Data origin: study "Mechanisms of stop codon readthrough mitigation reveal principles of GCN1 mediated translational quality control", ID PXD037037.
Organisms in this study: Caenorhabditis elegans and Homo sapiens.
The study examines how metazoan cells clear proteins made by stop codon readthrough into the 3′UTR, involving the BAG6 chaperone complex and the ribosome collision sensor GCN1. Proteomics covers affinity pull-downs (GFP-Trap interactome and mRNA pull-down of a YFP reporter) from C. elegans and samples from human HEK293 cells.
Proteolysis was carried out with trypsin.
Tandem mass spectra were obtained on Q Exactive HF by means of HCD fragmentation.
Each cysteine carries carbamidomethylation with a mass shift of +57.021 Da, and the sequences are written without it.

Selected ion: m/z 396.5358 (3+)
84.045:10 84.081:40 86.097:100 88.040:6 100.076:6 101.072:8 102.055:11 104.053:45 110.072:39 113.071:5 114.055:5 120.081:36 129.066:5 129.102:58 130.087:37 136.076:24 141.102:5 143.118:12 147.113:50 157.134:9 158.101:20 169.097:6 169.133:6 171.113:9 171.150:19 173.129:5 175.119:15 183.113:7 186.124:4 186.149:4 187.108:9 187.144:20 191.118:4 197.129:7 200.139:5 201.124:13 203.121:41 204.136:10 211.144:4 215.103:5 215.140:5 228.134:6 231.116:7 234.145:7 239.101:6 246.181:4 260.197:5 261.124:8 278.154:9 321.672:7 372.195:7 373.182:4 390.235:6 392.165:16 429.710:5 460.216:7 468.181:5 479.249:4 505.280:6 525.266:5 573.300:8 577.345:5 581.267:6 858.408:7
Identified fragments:
- y1 +K, 147.113
- y2 +M, 278.154
- y4 +NL, 505.280
- y5^2 +H, 321.672
- y6^2 +T, 372.195
- y7 +D, 858.408
- y7^2, 429.710
- y8^2 +V, 479.249
- b2 +MV, 231.116
- y1-H2O, 129.102
- y1-NH3, 130.087
- y2-NH3, 261.124
- a2, 203.121
- VD-CO internal, 187.108
- NL-CO internal, 200.139
- VD internal, 215.103
- NL internal, 228.134
- DTHN internal, 468.181
- immonium K-NH3, 84.081
- immonium L/I, 86.097
- immonium D, 88.040
- immonium M, 104.053
- immonium H, 110.072
Possible sequences:
1. MVVDTHNLMK	0.99
PTMs: none | Share of listed intensity explained: 58% | Cleavages seen: 7 of 9 | Protein match: Hepatocyte growth factor-regulated tyrosine kinase substrate (hgrs-1, Q17796) | Protein positions: 124-133 | Taxon: Caenorhabditis elegans | Order not fixed by the main ion series: M1-V2, N7-L8